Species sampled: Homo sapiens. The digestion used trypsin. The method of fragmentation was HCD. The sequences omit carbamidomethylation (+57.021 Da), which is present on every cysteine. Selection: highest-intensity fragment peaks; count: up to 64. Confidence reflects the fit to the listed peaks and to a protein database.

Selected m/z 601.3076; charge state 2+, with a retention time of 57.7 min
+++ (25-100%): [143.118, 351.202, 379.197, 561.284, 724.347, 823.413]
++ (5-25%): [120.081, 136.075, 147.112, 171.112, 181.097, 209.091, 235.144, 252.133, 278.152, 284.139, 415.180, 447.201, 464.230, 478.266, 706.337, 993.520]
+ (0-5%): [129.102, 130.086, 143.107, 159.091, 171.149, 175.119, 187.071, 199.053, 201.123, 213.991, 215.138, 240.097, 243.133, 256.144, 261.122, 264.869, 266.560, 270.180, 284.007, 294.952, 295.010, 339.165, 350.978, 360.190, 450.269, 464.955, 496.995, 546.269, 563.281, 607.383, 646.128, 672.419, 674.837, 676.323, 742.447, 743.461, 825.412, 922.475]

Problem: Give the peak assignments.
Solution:
147.112,y1
278.152,y2
464.230,y3
561.284,y4
724.347,y5
823.413,y6
922.475,y7
993.520,y8
209.091,b2
379.197,b4
478.266,b5
129.102,y1-H2O
130.086,y1-NH3
261.122,y2-NH3
447.201,y3-NH3
181.097,a2
252.133,a3
351.202,a4
450.269,a5
143.118,internal-AV-CO
171.112,internal-AV
256.144,internal-PW-CO
270.180,internal-AVV
284.139,internal-PW
360.190,internal-VYP
415.180,internal-PWM
546.269,internal-VYPW
136.075,imm(Y)
159.091,imm(W)

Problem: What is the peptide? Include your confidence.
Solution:
1. (pyro)-QPAVVYPWMK: high, 99%

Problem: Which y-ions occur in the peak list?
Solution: y1, y2, y3, y4, y5, y6, y7 and y8.

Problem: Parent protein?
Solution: Homeobox protein Hox-D4 (HOXD4, P09016), residues 129 to 138.

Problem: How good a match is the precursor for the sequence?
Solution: Calculation gives m/z 601.3074, hence an error of +0.4 ppm.